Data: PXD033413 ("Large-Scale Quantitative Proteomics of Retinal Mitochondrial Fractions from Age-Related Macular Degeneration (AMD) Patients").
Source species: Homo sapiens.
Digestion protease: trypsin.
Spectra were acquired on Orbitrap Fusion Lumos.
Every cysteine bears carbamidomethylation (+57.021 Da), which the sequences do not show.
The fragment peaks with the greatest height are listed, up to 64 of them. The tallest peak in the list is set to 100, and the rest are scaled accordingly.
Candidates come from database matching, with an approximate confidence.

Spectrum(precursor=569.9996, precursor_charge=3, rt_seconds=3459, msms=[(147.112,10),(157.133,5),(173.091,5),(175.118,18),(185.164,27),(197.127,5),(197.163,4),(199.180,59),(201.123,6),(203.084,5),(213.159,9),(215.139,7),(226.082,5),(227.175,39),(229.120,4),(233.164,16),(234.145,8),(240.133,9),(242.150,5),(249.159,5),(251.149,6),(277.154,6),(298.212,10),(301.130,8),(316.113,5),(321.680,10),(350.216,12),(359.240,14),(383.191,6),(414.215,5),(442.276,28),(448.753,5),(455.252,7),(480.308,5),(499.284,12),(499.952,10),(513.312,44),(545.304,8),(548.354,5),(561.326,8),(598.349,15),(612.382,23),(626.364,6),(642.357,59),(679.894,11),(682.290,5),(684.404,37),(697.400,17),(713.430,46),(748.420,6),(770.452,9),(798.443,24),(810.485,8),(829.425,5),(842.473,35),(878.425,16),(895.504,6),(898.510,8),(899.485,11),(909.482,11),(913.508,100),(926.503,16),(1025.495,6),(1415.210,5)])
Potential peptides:
- VLHYLAIQKPADLAR 0.99
Mods: none
Molecular formula: C79H130N22O20
Calculated monoisotopic mass: 1706.9832 Da
Mass error: -3.6 ppm
Explained intensity: 27%
Precursor neutral mass: 1706.977 Da
Identified fragments: 175.12 is y1+ | 185.16 is a2+ | 213.16 is b2+ | 229.12 is y4-NH3++ | 298.21 is internal LAI | 321.68 is y6++ | 350.22 is b3+ | 359.24 is y3+ | 414.22 is internal LHY | 499.28 is y13+++ | 545.30 is y5+ | 626.36 is b5+ | 642.36 is y6+ | 679.89 is y12++ | 697.40 is b6+ | 748.42 is y13++ | 770.45 is y7+ | 810.49 is b7+ | 898.51 is y8+